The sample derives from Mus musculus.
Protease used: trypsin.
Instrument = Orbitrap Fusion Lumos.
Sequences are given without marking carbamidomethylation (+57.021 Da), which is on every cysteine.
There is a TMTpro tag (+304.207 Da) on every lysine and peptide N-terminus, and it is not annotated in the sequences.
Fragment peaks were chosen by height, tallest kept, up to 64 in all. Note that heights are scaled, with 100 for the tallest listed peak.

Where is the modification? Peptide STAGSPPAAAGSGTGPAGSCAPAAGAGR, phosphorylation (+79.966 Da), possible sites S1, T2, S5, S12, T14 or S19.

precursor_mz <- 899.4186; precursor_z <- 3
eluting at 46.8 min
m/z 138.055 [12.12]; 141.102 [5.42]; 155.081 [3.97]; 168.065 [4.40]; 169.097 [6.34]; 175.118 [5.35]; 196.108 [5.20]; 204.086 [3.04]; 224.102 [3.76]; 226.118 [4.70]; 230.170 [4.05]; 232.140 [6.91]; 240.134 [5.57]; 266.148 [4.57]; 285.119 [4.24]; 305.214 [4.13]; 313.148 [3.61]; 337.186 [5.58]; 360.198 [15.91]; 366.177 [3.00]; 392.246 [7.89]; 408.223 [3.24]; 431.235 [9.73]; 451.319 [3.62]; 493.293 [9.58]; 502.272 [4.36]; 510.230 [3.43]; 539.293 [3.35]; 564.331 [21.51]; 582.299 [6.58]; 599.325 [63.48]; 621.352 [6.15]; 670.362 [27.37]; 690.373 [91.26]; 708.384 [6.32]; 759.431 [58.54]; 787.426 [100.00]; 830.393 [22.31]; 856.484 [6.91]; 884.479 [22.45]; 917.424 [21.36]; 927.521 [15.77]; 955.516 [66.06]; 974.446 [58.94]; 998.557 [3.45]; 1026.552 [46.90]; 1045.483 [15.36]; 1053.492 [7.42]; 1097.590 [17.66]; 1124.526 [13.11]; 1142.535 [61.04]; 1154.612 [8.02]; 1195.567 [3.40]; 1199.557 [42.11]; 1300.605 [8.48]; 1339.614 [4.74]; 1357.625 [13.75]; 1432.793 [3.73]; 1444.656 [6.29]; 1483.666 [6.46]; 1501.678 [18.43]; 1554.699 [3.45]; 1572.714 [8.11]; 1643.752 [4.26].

Agreement with b2 at 493.293, b3 at 564.331 and b4 at 621.352 is found for S5 but not for T2. What is seen for b1 at 392.246, b2 at 493.293 and b3 at 564.331 fits S5 and does not fit S1. The modification must be on S5, not on S12, to fit y17 at 1444.656, y18 at 1501.678 and y19 at 1572.714. The site is S5, that is, STAGS[+79.9663]PPAAAGSGTGPAGSCAPAAGAGR.

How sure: 99%
Assignments:
141.102  internal-PA-CO
155.081  internal-GP
169.097  internal-PA
175.118  y1
226.118  internal-GPA
232.140  y2
240.134  internal-PAA
266.148  internal-PPA
305.214  whole tag
313.148  internal-GTGP
337.186  internal-PPAA
360.198  y4
392.246  b1
408.223  internal-PPAAA
431.235  y5
493.293  b2
502.272  y6
564.331  b3
582.299  y7-NH3
599.325  y7
621.352  b4
670.362  y8
690.373  b5-H3PO4
787.426  b6-H3PO4
830.393  y9
884.479  b7-H3PO4
917.424  y10
955.516  b8-H3PO4
974.446  y11
1026.552  b9-H3PO4
1045.483  y12
1053.492  b8
1097.590  b10-H3PO4
1124.526  b9
1142.535  y13
1154.612  b11-H3PO4
1195.567  b10
1199.557  y14
1300.605  y15
1339.614  b12
1357.625  y16
1444.656  y17
1483.666  y18-H2O
1501.678  y18
1554.699  b15
1572.714  y19
1643.752  y20